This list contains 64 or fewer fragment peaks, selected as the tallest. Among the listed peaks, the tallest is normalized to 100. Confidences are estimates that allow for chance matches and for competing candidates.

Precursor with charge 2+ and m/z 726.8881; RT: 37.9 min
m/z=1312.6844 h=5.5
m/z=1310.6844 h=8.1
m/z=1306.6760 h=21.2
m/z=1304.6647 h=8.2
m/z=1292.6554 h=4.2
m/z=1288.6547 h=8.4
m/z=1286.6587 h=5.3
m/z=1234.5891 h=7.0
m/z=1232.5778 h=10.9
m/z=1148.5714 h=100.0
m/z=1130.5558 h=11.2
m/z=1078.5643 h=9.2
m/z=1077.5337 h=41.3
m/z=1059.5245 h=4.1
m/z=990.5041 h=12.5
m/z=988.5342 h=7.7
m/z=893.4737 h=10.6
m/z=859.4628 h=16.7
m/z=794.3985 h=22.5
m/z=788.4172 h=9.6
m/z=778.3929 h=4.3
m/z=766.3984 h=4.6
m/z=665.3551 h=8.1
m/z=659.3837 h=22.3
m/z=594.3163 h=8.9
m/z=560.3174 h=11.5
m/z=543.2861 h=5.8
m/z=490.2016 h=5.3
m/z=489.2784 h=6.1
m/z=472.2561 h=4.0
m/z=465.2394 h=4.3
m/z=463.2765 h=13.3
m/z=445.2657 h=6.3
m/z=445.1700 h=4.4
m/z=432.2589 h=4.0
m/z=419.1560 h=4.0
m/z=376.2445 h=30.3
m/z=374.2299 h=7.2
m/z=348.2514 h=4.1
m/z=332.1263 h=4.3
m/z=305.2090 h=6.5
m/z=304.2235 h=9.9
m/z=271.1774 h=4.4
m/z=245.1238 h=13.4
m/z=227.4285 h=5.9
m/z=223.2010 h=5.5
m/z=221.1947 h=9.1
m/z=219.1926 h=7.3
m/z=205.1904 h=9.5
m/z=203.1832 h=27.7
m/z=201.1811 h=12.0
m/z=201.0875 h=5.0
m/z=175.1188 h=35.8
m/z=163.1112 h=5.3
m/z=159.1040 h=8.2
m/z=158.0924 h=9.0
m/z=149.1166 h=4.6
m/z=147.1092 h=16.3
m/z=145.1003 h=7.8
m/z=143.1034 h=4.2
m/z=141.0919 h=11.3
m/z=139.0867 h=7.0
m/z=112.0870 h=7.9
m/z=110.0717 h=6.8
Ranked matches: {"(itraq8)-ASMAEVAGGLSR": "confident, 99%"}
PTMs: an iTRAQ 8-plex tag on the N-terminus
Formula: C53[13C]7H105N18[15N]O20S
Calculated mass: 1451.7709 Da
Matched intensity: 45%
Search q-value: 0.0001
Fragment ions: 1077.53 -> y11, 175.12 -> y1, 376.24 -> b1, 794.40 -> b5, 659.38 -> y7, 859.46 -> y9, 245.12 -> y2-17, 463.28 -> b2, 990.50 -> y10, 560.32 -> y6, 893.47 -> b6, 788.42 -> y8, 1078.56 -> b9, 158.09 -> y1-17, 594.32 -> b3, 665.36 -> b4, 112.09 -> Imm-R-17, 445.27 -> b2-18, 489.28 -> y5, 543.29 -> y6-17, 201.09 -> internal AE, 332.13 -> internal MAE, 348.25 -> a1, 1059.52 -> y11-18, 432.26 -> y4, 472.26 -> y5-17, 419.16 -> internal SMAE

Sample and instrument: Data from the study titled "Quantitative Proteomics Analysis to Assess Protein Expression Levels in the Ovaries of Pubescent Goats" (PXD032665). Biological source: Capra hircus. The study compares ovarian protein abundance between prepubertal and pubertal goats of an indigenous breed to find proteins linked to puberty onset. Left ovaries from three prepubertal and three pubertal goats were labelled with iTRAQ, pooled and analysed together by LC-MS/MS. Conditions of this sample: strain: Anhui white goat; material: ovary; itraq mix: prepubertal and pubertal ovaries. Peptides were produced with trypsin as the protease. The data come from Q Exactive HF.